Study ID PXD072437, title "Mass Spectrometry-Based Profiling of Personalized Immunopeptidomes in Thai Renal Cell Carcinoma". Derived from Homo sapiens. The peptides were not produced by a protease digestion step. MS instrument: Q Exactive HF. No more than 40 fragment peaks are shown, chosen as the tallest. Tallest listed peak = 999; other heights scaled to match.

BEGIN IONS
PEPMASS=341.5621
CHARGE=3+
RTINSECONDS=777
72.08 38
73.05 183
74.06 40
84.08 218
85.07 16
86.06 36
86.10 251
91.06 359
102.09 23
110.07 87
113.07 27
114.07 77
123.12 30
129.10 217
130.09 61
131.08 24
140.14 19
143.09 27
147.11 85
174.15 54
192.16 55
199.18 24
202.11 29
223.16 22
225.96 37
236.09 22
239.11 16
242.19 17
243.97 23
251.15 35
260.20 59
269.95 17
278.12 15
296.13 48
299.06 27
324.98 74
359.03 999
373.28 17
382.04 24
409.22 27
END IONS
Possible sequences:
1. GTHLLKILK (almost certain)
Mods: none | Matched intensity: 34% | Organism: Homo sapiens | Observed mass: 1021.664 Da
Peaks accounted for:
y1^2: 74.06
imm K-NH3: 84.08
imm L/I: 86.10
imm H: 110.07
y1-H2O: 129.10
y1-NH3: 130.09
a2: 131.08
y1: 147.11
y2-H2O: 242.19
y2: 260.20
b3-H2O: 278.12
b3: 296.13
y3: 373.28
b4: 409.22